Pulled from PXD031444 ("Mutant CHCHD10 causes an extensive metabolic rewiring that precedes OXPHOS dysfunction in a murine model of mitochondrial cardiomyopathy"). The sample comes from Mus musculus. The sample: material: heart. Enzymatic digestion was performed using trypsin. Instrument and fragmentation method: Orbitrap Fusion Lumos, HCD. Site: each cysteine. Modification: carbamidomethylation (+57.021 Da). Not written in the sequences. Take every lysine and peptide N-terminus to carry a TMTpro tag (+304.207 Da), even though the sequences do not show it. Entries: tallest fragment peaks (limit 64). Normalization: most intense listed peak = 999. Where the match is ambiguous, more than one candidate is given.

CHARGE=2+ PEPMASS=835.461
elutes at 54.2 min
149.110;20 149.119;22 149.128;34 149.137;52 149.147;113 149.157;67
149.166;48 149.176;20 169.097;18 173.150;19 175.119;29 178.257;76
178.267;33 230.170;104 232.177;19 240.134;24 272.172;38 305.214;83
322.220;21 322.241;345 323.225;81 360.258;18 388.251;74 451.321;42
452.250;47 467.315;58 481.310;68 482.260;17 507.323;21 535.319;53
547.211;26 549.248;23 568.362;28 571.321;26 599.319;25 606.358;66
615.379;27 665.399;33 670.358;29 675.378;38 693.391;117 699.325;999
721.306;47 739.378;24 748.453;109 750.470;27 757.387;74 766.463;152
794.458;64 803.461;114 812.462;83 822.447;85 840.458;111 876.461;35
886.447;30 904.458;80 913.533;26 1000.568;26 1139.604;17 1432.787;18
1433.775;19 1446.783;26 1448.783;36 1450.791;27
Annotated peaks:
305.214,intact tag
451.321,y1
452.250,b1
535.319,b2-CH4SO
571.321,a2
599.319,b2
606.358,b3-CH4SO
670.358,b3
693.391,b4-CH4SO
739.378,b4-H2O
748.453,y4-H2O
757.387,b4
766.463,y4
803.461,p-CH4SO^2+
840.458,b5-CH4SO
876.461,a5
886.447,b5-H2O
904.458,b5
913.533,y5
1000.568,y6
Top candidate: M[Oxidation]FASFP[Oxidation]TTK - 45%